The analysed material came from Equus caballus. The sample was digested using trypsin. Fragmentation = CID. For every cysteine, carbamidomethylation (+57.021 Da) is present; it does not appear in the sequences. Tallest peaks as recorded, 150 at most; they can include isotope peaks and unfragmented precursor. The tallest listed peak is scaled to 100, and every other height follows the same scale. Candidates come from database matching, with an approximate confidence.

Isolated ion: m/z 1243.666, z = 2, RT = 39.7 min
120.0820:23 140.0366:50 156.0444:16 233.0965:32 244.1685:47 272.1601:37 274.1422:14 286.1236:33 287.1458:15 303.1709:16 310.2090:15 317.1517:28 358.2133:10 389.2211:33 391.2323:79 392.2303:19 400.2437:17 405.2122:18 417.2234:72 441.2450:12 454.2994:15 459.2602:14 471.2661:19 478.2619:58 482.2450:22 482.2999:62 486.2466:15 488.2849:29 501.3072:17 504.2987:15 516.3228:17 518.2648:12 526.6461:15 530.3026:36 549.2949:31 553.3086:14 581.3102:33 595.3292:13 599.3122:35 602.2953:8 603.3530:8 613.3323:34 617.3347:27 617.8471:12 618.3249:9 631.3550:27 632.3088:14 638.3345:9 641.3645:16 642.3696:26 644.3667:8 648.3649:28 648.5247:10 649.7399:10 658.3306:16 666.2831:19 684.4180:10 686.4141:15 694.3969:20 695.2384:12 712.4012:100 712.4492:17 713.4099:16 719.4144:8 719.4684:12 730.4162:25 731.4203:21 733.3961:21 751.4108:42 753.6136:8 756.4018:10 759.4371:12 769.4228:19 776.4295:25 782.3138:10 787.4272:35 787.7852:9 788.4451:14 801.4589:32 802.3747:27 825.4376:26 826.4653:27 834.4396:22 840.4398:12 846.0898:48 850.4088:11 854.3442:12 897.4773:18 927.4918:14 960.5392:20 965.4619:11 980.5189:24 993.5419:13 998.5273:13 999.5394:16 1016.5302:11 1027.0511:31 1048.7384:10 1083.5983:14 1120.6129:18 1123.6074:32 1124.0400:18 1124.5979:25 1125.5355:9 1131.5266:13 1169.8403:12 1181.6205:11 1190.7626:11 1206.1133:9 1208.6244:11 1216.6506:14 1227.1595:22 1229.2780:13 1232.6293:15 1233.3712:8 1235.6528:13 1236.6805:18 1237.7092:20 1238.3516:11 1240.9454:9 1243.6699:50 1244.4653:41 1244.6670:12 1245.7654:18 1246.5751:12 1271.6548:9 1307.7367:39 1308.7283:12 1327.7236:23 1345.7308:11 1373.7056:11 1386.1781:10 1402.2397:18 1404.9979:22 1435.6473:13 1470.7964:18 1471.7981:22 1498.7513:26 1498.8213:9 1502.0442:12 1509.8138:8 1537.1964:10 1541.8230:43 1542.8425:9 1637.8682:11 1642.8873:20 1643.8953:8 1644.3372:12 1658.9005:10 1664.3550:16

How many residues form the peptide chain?
24 residues.

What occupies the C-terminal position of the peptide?
Lysine, written K.

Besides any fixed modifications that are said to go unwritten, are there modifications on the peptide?
The answer is no.

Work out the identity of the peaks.
244.1685 [y2 +PK]; 391.2323 [y3 +F]; 478.2619 [y4 +S]; 549.2949 [y5 +A]; 648.3649 [y6 +V]; 719.4144 [y7 +A]; 960.5392 [y9 +QL]; 1123.6074 [y10 +Y]; 1236.6805 [y11 +I]; 1307.7367 [y12 +A]; 1470.7964 [y13 +Y]; 1541.8230 [y14 +A]; 1642.8873 [y15 +T]; 417.2234 [b4]; 530.3026 [b5 +L]; 631.3550 [b6 +T]; 730.4162 [b7 +V]; 787.4272 [b8 +G]; 1016.5302 [b11 +GTA]; 1027.0511 [y20-NH3²⁺]; 1083.5983 [y21-NH3²⁺]; 286.1236 [b3-H2O]; 613.3323 [b6-H2O]; 712.4012 [b7-H2O]; 769.4228 [b8-H2O]; 826.4653 [b9-H2O]; 927.4918 [b10-H2O]; 998.5273 [b11-H2O]; 1232.6293 [b13-H2O]; 1345.7308 [b14-H2O]; 389.2211 [a4]; 603.3530 [a6]; 759.4371 [a8]; 1243.6699 [precursor²⁺]; 358.2133 [int MIL]; 405.2122 [int IYQ]; 459.2602 [int TMIL]; 120.0820 [Imm-F]; 713.4099 [b7-H2O 13C]; 731.4203 [b7 13C]; 999.5394 [b11-H2O 13C]; 1471.7981 [y13 13C]; 1643.8953 [y15 13C]

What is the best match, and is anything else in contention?
ATMILTVGGTAYAIYQLAVASFPK
ID confidence: 99%

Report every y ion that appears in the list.
y2, y3, y4, y5, y6, y7, y9, y10, y11, y12, y13, y14 and y15.

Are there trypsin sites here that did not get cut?
Missed sites: 0.